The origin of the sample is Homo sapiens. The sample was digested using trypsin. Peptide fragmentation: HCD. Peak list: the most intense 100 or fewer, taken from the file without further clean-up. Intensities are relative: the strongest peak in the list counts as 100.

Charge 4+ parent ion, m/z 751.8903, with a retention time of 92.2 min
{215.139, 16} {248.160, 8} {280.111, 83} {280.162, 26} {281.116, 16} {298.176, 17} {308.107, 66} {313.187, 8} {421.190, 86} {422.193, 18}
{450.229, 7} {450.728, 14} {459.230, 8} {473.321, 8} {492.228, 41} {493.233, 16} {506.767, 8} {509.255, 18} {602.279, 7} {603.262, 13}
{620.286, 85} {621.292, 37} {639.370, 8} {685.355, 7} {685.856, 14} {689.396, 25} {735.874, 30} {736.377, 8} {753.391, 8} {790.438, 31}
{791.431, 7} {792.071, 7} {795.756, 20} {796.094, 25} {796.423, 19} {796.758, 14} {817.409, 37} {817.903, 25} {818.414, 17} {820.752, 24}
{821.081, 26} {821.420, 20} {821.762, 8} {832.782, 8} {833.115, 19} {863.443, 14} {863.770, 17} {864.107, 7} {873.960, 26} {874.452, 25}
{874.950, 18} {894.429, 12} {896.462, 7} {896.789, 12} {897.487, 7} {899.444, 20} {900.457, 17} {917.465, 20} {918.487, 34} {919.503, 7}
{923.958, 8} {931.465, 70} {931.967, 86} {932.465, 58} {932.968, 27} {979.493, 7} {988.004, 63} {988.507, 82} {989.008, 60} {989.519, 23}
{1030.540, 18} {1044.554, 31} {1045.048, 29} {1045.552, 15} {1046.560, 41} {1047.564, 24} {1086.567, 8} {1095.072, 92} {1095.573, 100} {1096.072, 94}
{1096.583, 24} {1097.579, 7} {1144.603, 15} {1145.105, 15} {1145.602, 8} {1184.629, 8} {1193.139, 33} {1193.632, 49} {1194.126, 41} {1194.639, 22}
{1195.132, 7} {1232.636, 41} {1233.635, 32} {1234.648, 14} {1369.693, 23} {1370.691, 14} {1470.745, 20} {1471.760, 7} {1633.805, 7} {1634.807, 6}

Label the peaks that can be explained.
473.321 → y4+
689.396 → y6+
790.438 → y7+
1046.560 → y9+
1232.636 → y10+
1369.693 → y11+
685.355 → y11++
1470.745 → y12+
735.874 → y12++
1633.805 → y13+
817.409 → y13++
873.960 → y14++
931.465 → y15++
988.004 → y16++
1044.554 → y17++
1095.072 → y18++
1144.603 → y19++
1193.139 → y20++
795.756 → y20+++
308.107 → b2+
421.190 → b3+
492.228 → b4+
620.286 → b5+
917.465 → b8+
1030.540 → b9+
979.493 → y16-NH3++
1086.567 → y18-NH3++
1184.629 → y20-NH3++
602.279 → b5-H2O+
603.262 → b5-NH3+
899.444 → b8-H2O+
280.111 → a2+
215.139 → int TL
298.176 → int PVT
313.187 → int LAQ
493.233 → int DIYT
639.370 → int PVTLLD
281.116 → a2+ 13C
422.193 → b3+ 13C
621.292 → b5+ 13C
736.377 → y12++ 13C
796.094 → y20+++ 13C
796.423 → y20+++ 13C2
796.758 → y20+++ 13C3
817.903 → y13++ 13C
931.967 → y15++ 13C
932.465 → y15++ 13C2
932.968 → y15++ 13C3
988.507 → y16++ 13C
989.008 → y16++ 13C2
1045.048 → y17++ 13C
1045.552 → y17++ 13C2
1047.564 → y9+ 13C
1095.573 → y18++ 13C
1096.072 → y18++ 13C2
1145.105 → y19++ 13C
1145.602 → y19++ 13C2
1193.632 → y20++ 13C
1194.126 → y20++ 13C2
1233.635 → y10+ 13C
1234.648 → y10+ 13C2
1370.691 → y11+ 13C
1471.760 → y12+ 13C
1634.807 → y13+ 13C

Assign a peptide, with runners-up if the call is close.
- C(+57.02)FLAQPVTLLDIYTHWQQTSELGRK - 99%

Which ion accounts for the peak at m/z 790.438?
The peak at m/z 790.438 is the ion y7+, which here means the last 7 residues (TSELGRK), charge 1+.